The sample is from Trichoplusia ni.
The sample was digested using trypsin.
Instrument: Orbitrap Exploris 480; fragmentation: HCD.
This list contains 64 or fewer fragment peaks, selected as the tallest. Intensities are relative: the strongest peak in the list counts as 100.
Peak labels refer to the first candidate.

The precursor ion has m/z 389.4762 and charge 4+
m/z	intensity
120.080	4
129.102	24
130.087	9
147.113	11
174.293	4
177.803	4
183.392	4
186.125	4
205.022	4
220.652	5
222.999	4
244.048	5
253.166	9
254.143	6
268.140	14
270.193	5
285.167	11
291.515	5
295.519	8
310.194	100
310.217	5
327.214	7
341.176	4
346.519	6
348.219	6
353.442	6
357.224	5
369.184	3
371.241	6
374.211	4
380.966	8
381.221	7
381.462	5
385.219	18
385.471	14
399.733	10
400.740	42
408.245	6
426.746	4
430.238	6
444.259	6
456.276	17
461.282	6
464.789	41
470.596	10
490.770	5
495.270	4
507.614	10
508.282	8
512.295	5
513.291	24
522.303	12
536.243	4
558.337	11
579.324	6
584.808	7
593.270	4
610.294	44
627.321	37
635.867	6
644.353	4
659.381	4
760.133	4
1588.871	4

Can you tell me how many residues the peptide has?
Number of residues: 13.

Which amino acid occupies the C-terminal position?
Lysine, K.

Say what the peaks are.
129.10: y1-18; 130.09: y1-17; 147.11: y1; 268.14: b2-17; 270.19: RI internal; 285.17: b2; 310.19: y8^3; 371.24: LRT internal; 381.22: b3-17; 385.22: precursor-17^4; 385.47: precursor-17^4+i; 399.73: y7-17^2; 408.25: y7^2; 444.26: y4-17; 456.28: y8-17^2; 461.28: y4; 464.79: y8^2; 490.77: b8-17^2; 495.27: b4-17; 512.30: b4; 513.29: y9-18^2; 522.30: y9^2; 558.34: y5; 579.32: y10^2; 610.29: b5-17; 627.32: b5; 635.87: y11^2; 659.38: y6

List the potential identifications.
1. QRINDLRTPARSK	secure

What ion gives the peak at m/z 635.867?
The m/z 635.867 peak is y11^2, meaning the last 11 residues (INDLRTPARSK), charge 2+.

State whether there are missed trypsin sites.
n = 3; after R2, R7 and R11.

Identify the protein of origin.
Kinesin-like protein (LOC113498683, A0A7E5W254), residues 8 to 20.

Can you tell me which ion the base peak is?
Ion: y8^3. m/z: 310.194. Corresponds to the last 8 residues (LRTPARSK), charge 3+.